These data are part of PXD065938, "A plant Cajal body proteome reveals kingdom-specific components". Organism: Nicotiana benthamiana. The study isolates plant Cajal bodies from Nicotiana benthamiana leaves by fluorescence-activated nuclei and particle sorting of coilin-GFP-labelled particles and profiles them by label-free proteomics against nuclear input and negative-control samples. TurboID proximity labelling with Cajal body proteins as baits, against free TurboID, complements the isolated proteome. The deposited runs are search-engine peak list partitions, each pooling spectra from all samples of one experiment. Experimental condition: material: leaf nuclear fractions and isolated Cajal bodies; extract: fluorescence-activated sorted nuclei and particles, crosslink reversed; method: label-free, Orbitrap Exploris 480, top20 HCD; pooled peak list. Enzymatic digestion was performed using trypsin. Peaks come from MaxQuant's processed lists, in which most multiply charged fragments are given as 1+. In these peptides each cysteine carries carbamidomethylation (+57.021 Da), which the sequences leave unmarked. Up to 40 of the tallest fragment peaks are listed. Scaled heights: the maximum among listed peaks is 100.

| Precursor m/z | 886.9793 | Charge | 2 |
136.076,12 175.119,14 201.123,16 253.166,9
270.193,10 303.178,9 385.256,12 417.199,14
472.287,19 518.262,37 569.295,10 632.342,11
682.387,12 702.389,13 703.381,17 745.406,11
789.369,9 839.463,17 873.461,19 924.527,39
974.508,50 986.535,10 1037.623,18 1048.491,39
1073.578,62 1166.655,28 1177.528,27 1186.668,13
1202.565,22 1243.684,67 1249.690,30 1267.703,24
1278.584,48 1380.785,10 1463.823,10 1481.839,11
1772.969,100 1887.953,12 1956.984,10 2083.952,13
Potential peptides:
- SLTDLGIVTQCISPLR | 0.99
Mass error: -3.5 ppm
Intensity explained: 45%
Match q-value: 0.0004
Protein match: Protein argonaute 16-like isoform X1 (LOC107819724, A0A1S4CKA2)
Stretches of unproven order: S1-L2, T3-D4, C11-I12, P14-L15
Interpreted peaks: y1+ at 175.119; b2+ at 201.123; y2-H2O+ at 270.193; y3+ at 385.256; b4+ at 417.199; y4+ at 472.287; b6-H2O+ at 569.295; y6+ at 745.406; y7+ at 873.461; y8+ at 974.508; y9+ at 1073.578; y10+ at 1186.668; y11+ at 1243.684; p+ at 1772.969